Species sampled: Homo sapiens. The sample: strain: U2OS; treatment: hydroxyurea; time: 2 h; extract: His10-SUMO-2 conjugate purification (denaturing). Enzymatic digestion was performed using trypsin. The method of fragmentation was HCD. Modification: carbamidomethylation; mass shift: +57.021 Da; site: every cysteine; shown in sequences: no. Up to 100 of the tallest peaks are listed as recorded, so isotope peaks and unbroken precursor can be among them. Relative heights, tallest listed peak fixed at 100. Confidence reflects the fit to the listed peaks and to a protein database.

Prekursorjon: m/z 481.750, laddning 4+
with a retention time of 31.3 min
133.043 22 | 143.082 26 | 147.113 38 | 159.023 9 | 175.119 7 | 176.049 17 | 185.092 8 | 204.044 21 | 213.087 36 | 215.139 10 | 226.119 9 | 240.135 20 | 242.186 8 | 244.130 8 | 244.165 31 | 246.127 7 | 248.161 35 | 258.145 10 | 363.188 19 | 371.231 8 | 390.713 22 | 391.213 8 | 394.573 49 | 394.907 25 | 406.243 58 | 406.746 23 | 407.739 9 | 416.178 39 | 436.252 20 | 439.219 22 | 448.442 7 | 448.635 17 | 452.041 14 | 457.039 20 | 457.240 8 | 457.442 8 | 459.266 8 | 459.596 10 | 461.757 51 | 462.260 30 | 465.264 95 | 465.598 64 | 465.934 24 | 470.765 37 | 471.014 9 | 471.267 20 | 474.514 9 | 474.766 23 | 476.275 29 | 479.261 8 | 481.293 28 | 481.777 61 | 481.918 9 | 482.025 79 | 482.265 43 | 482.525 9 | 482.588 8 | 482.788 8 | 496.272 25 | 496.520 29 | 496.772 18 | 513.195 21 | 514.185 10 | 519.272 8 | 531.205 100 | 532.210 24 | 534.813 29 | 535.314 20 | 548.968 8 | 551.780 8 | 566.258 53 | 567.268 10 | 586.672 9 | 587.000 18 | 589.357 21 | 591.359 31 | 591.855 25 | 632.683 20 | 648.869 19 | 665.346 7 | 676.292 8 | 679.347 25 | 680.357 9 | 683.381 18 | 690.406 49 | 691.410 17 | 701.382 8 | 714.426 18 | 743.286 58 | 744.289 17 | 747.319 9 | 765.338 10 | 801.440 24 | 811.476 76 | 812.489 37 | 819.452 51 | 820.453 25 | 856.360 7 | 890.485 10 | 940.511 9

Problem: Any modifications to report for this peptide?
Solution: Yes, it bears deamidation on N1.

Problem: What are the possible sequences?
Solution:
* N[Deamidated]GDKDPDLKEPSNRLPK, 0.99

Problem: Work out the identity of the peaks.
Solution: 147.113 -> y1; 244.165 -> y2; 714.426 -> y6; 811.476 -> y7; 406.243 -> y7^2; 940.511 -> y8; 470.765 -> y8^2; 534.813 -> y9^2; 591.359 -> y10^2; 394.573 -> y10^3; 648.869 -> y11^2; 465.264 -> y12^3; 416.178 -> b4; 531.205 -> b5; 743.286 -> b7; 856.360 -> b8; 461.757 -> y8-H2O^2; 513.195 -> b5-H2O; 514.185 -> b5-NH3; 185.092 -> internal-PS; 213.087 -> internal-DP; 240.135 -> internal-KE-H2O; 242.186 -> internal-LK; 244.130 -> internal-DK; 258.145 -> internal-KE; 371.231 -> internal-LKE; 471.267 -> internal-SNRL; 680.357 -> internal-PDLKEP; 394.907 -> y10^3 isotope; 406.746 -> y7^2 isotope; 462.260 -> y8-H2O^2 isotope; 465.598 -> y12^3 isotope; 465.934 -> y12^3 2nd isotope; 532.210 -> b5 isotope; 535.314 -> y9^2 isotope; 744.289 -> b7 isotope

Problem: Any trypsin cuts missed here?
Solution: Total missed: 3 (after K4, K9 and R14).